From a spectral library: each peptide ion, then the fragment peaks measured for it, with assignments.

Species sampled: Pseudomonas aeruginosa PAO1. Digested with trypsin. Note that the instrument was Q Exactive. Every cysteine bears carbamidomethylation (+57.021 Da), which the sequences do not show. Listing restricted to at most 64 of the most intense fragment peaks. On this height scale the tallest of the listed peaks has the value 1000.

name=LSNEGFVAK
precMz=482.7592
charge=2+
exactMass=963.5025
Product m/z	I	annotation
155.118	99
157.133	178
158.092	65
166.086	259
171.112	117	VA internal
173.128	801	a(2)+
175.119	422
176.107	249
183.112	252	b(2)-H2O+
185.129	73
200.102	112
201.123	602	b(2)+
202.082	109	SN internal
205.097	69	GF internal
215.139	62
216.098	73	NE-CO internal
218.150	657	y(2)+
221.128	237
226.082	76	NE-H2O internal
229.118	246
244.093	283	NE internal
278.153	95
288.202	193
301.114	314	NEG internal
304.166	108	GFV internal
317.218	555	y(3)+
334.138	92	EGF internal
360.198	72
371.119	85
390.210	244
398.131	84
431.161	74
448.181	268	NEGF internal
464.285	95	y(4)+
513.310	64
517.208	64
518.187	248
521.311	486	y(5)+
531.288	259
532.284	81
537.278	264
604.304	180
608.317	375
624.303	74
632.341	165	y(6)-H2O+
646.315	262
650.350	335	y(6)+
713.388	96
717.368	523
718.388	84
736.362	110
737.358	388
746.372	76
747.369	100	b(7)+
764.391	621	y(7)+
795.346	66
818.400	81	b(8)+
823.398	76
833.416	97	y(8)-H2O+
834.410	173
851.425	1000	y(8)+
852.405	612
853.429	77
952.417	138
//
Estimated confidence: almost certain

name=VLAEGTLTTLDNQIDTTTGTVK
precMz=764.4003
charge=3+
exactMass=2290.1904
Product m/z	I	annotation
159.091	84
185.092	66
185.165	582	a(2)+
187.145	75	TL-CO internal
201.087	79	AE internal
209.104	150
213.159	455	b(2)+
215.139	107	TL internal
241.081	75
242.150	144	QI internal
246.180	81	y(2)+
258.108	69	AEG internal
259.092	148
270.255	65
272.171	140
284.196	102	b(3)+
354.167	100
358.659	113
371.238	73
404.250	104	y(4)+
425.737	86
451.710	112
480.930	81
505.297	94	y(5)+
534.751	89
544.253	122
606.342	125	y(6)+
707.394	341	y(7)+
771.398	105
804.423	217
822.416	1000	y(8)+
824.444	92
844.427	121
915.466	460
916.457	95
917.479	124
935.503	664	y(9)+
936.493	152
1028.553	357
1053.641	132
1063.574	98
1156.620	139
//
Estimated confidence: almost certain